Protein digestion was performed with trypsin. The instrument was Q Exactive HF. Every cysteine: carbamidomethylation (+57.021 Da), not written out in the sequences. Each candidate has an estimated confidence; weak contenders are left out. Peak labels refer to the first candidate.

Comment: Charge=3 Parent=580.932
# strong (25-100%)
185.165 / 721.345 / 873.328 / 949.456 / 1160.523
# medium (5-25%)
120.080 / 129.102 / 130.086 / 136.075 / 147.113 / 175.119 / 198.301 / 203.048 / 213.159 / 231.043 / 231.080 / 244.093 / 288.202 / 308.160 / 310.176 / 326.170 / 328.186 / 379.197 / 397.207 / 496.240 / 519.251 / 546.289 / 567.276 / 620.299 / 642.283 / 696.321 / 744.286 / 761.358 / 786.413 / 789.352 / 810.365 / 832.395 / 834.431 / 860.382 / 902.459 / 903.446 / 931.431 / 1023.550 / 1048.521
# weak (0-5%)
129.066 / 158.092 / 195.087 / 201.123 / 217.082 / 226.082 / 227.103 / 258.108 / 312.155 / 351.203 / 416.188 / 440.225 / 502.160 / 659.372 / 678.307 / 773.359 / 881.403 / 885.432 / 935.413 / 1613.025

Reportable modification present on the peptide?
Yes, modified as follows: deamidation on N2.

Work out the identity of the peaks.
147.113	y(1) +K
310.176	y(2) +Y
496.240	y(4) +GE
567.276	y(5) +A
696.321	y(6) +E
810.365	y(7) +N
881.403	y(8) +A
416.188	b(4)
642.283	b(6) +PE
789.352	b(7) +F
860.382	b(8) +A
931.431	b(9) +A
129.102	y(1)-H2O
130.086	y(1)-NH3
678.307	y(6)-H2O
935.413	y(9)-NH3
761.358	y(14)-NH3 2+
832.395	a(8)
258.108	internal EAG
440.225	internal GRPE
120.080	Imm-F
136.075	Imm-Y

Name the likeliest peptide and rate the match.
1. SN[Deamidated]GRPEFAANEAGEYK, probability 95%

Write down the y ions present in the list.
y1, y2, y4, y5, y6, y7 and y8.